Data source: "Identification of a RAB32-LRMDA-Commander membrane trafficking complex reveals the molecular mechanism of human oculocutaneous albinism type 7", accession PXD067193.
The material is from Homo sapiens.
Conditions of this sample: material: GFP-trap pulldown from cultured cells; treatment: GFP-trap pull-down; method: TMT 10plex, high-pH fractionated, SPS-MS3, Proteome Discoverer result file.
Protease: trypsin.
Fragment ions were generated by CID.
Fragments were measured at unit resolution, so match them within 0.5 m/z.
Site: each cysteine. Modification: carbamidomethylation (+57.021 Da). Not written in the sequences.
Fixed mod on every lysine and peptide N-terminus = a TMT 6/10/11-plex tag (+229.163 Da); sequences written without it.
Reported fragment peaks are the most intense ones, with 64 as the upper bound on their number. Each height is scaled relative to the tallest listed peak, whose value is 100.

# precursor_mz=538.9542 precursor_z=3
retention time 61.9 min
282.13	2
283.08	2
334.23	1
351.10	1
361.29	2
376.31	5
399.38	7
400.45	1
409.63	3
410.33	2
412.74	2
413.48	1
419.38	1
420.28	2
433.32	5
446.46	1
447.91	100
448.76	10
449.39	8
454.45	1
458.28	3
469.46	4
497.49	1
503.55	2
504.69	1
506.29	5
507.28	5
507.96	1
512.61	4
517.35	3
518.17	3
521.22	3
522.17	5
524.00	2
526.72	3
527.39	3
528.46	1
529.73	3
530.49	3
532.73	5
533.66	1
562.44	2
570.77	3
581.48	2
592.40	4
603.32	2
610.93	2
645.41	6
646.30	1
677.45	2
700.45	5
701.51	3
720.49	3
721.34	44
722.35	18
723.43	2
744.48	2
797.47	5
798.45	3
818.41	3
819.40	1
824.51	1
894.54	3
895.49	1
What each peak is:
399.38,y7++
447.91,y8++
458.28,b6++
506.29,y4
592.40,b3
700.45,y6
701.51,y6 M+1
721.34,b4 or b11++
797.47,y7
798.45,y7 M+1
818.41,b5
819.40,b5 M+1
894.54,y8
895.49,y8 M+1
Best match: QAYEPPPPPAYR (99%)
Modified residues: only the fixed ones | Monoisotopic mass: 1613.8405 Da | Mass error: +0.2 ppm | Intensity explained: 56% | Species: Homo sapiens | Neutral mass: 1613.841 Da | Residues whose order the peaks leave open: Q1-Y3, P9-R12